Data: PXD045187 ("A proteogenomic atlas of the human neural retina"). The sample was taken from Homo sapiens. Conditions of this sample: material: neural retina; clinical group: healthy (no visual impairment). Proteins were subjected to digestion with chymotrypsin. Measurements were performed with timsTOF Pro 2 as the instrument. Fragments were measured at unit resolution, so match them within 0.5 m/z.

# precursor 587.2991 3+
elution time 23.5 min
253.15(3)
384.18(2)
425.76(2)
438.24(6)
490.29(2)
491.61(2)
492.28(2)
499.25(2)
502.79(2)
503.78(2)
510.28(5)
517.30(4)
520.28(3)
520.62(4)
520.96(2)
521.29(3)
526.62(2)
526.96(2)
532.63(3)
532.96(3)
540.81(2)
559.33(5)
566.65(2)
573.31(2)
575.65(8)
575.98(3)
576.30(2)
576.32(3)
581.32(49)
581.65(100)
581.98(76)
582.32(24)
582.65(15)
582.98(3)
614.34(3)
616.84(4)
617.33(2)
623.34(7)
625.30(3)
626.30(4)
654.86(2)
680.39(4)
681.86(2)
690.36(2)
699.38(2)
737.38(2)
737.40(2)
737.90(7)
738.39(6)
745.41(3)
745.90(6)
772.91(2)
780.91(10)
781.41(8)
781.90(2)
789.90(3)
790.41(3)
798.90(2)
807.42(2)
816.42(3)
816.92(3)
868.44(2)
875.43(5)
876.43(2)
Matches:
1. QASDLEKIHLDEKSF (confidence 99%)
Chemical formula: C77H122N20O27
Calculated mass: 1758.8788 Da
Matched intensity: 34%
Cleavages seen: 10 of 14
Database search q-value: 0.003
Measured neutral mass: 1758.875 Da
Specificity: one end was not made by the enzyme
Labelled peaks:
581.65 → prec-H2O³⁺
780.91 → y13²⁺
623.34 → y10²⁺
438.24 → y7²⁺
738.39 → y6
510.28 → y4
875.43 → y7
253.15 → y2
625.30 → y5
816.42 → y14²⁺
876.43 → y7+i
737.38 → y12²⁺
690.36 → b12²⁺